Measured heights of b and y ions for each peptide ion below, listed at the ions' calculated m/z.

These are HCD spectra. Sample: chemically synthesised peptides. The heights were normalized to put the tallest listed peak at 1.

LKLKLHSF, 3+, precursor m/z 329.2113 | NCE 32
166.086|1.000 y1
242.186|0.270 b2
253.118|0.490 y2
372.724|0.110 y6 2+
390.177|0.580 y3
503.261|0.180 y4
631.356|0.360 y5
744.440|0.320 y6

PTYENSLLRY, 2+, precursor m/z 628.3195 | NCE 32
182.081|0.030 y1
199.108|0.760 b2
338.182|0.190 y2
362.171|0.110 b3
451.266|0.160 y3
491.214|0.130 b4
529.269|0.020 y8 2+
537.783|0.090 b9 2+
564.350|0.130 y4
605.257|0.020 b5
651.382|0.250 y5
692.289|0.010 b6
765.425|0.530 y6
894.468|0.610 y7
1057.531|1.000 y8
1158.579|0.720 y9

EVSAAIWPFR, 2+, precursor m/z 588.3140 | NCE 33
175.119|0.110 y1
229.118|0.200 b2
316.150|0.040 b3
322.187|0.020 y2
387.187|0.040 b4
419.240|0.600 y3
458.225|0.090 b5
605.319|1.000 y4
718.404|0.590 y5
789.441|0.510 y6
860.478|0.220 y7
947.510|0.930 y8

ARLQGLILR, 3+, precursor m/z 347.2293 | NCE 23
175.119|0.100 y1
201.147|0.090 y3 2+
228.146|0.040 b2
235.148|0.020 b4 2+
257.689|0.020 y4 2+
263.658|0.060 b5 2+
288.203|0.510 y2
320.200|0.030 b6 2+
341.230|0.060 b3
401.287|1.000 y3
469.288|0.070 b4
484.822|0.020 y8 2+
514.371|0.070 y4
526.310|0.600 b5
571.393|0.210 y5
639.394|0.190 b6

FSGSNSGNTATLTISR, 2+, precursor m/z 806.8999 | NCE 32
175.119|0.120 y1
235.108|0.200 b2
262.151|0.370 y2
292.129|0.050 b3
375.235|0.240 y3
379.161|0.060 b4
476.283|0.550 y4
493.204|0.050 b5
580.236|0.030 b6
589.367|0.330 y5
617.823|0.020 y12 2+
690.414|0.650 y6
751.301|0.030 b8
761.452|0.680 y7
862.499|0.610 y8
976.542|0.420 y9
1033.564|1.000 y10
1120.596|0.790 y11
1234.639|0.430 y12
1321.671|0.110 y13
1378.692|0.210 y14
1465.724|0.050 y15

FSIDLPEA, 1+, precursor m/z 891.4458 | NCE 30
219.098|0.040 y2
235.108|0.120 b2
316.150|1.000 y3
348.192|0.030 b3
429.234|0.110 y4
463.219|0.350 b4
576.303|0.030 b5
673.356|0.020 b6

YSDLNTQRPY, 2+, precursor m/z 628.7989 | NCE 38
182.081|0.080 y1
251.103|0.190 b2
279.134|0.410 y2
366.130|0.440 b3
435.235|0.220 y3
479.214|0.020 b4
563.294|0.310 y4
664.341|0.540 y5
778.384|1.000 y6
891.468|0.590 y7
978.464|0.040 b8
1006.495|0.560 y8
1075.517|0.090 b9
1093.527|0.540 y9

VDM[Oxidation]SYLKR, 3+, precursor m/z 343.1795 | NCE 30
175.119|0.660 y1
208.653|0.010 y3 2+
215.103|0.020 b2
290.184|0.060 y4 2+
303.214|0.220 y2
333.700|0.180 y5 2+
407.218|0.190 y6 2+
416.298|0.430 y3
464.731|0.230 y7 2+
579.361|0.410 y4
666.393|1.000 y5

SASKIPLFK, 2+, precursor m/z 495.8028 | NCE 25
147.113|0.670 y1
159.076|0.420 b2
246.108|0.100 b3
292.674|0.030 b6 2+
294.181|0.360 y2
373.252|0.090 y6 2+
374.203|0.160 b4
407.265|0.040 y3
416.768|1.000 y7 2+
422.750|0.020 b8 2+
452.287|0.350 y8 2+
487.287|0.630 b5
504.318|0.930 y4
584.340|0.050 b6
617.402|0.950 y5
697.424|0.280 b7
745.497|0.230 y6
832.529|0.690 y7
844.493|0.310 b8
903.566|0.020 y8

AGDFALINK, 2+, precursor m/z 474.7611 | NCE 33
129.066|0.530 b2
147.113|0.460 y1
244.093|0.770 b3
244.166|0.070 y4 2+
261.156|1.000 y2
353.218|0.040 y6 2+
374.240|0.620 y3
391.161|0.200 b4
462.198|0.090 b5
487.324|0.530 y4
558.361|0.860 y5
575.282|0.040 b6
705.429|0.420 y6
820.456|0.270 y7
877.478|0.320 y8

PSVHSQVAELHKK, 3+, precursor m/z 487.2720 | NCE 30
147.113|0.240 y1
185.092|0.180 b2
211.113|0.080 b4 2+
254.629|0.100 b5 2+
263.179|0.060 y4 2+
275.208|0.310 y2
284.160|0.030 b3
318.659|0.870 b6 2+
327.700|0.020 y5 2+
363.219|0.140 y6 2+
368.193|0.340 b7 2+
403.711|0.120 b8 2+
412.267|0.310 y3
412.753|0.060 y7 2+
421.219|0.150 b4
468.233|0.030 b9 2+
508.251|0.090 b5
520.298|0.160 y9 2+
524.775|0.030 b10 2+
525.351|0.270 y4
588.828|0.580 y10 2+
593.304|0.060 b11 2+
638.362|0.220 y11 2+
654.393|0.530 y5
657.352|0.130 b12 2+
681.878|0.900 y12 2+
725.430|1.000 y6
735.378|0.180 b7
824.499|0.400 y7
935.458|0.150 b9
952.557|0.070 y8
1039.589|0.260 y9
1048.542|0.120 b10

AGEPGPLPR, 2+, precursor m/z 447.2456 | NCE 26
129.066|0.100 b2
241.658|0.060 y4 2+
258.108|0.100 b3
270.169|0.040 y5 2+
272.172|0.100 y2
318.695|1.000 y6 2+
385.256|0.010 y3
412.183|0.010 b5
482.309|0.130 y4
539.330|0.170 y5
636.383|0.590 y6
822.447|0.010 y8

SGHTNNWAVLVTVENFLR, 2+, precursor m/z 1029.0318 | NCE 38
175.119|0.500 y1
282.120|0.700 b3
288.203|0.050 y2
383.167|0.350 b4
435.271|0.060 y3
497.210|0.220 b5
549.314|0.500 y4
611.253|0.230 b6
678.357|0.170 y5
777.425|0.190 y6
797.333|0.170 b7
868.370|0.230 b8
878.473|0.560 y7
967.438|0.080 b9
977.541|0.630 y8
1090.625|0.970 y9
1189.694|0.680 y10
1260.731|1.000 y11
1446.810|0.310 y12
1560.853|0.140 y13
1674.896|0.150 y14

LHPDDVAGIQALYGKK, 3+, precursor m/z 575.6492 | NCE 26
147.113|0.020 y1
251.150|0.420 b2
332.229|0.020 y3
403.196|0.020 b8 2+
404.240|0.020 y7 2+
459.738|0.010 b9 2+
460.782|0.010 y8 2+
489.293|0.020 y9 2+
495.293|0.050 y4
523.767|0.010 b10 2+
524.811|0.010 y10 2+
559.285|0.020 b11 2+
578.257|0.010 b5
608.377|0.040 y5
631.859|0.030 y12 2+
677.325|0.040 b6
679.414|0.100 y6
689.372|0.010 y13 2+
737.899|1.000 y14 2+
748.362|0.030 b7
805.384|0.130 b8
807.472|0.110 y7
918.468|0.040 b9
920.556|0.010 y8
977.578|0.060 y9
1048.615|0.050 y10